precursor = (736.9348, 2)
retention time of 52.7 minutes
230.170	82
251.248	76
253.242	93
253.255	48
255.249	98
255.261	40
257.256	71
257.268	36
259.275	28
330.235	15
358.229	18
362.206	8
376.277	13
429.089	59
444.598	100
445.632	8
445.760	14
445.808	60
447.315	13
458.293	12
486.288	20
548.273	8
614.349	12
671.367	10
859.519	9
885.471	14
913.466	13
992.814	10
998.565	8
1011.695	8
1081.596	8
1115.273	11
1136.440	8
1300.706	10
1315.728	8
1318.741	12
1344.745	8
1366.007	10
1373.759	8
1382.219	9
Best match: [TMT6plex]-QQQGNQLAK[TMT6plex]
Confidence in the match: 90%
Formula: C57[13C]8H111N17[15N]2O19; Calculated monoisotopic mass: 1471.8513 Da; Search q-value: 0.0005; Organism: Cyprinodon variegatus; Residues whose order the peaks leave open: N5-Q6
Fragment matches:
376.277 → y1 +K[TMT6plex]
447.315 → y2 +A
859.519 → y6
358.229 → b1 +[TMT6plex]-Q
486.288 → b2 +Q
614.349 → b3 +Q
671.367 → b4 +G
913.466 → b6 +NQ
330.235 → a1
458.293 → a2
885.471 → a6
230.170 → cleaved tag

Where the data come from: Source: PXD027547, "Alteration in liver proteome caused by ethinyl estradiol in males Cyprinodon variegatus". Sample origin: Cyprinodon variegatus. The proteins underwent trypsin digestion. The data come from LTQ Orbitrap Elite.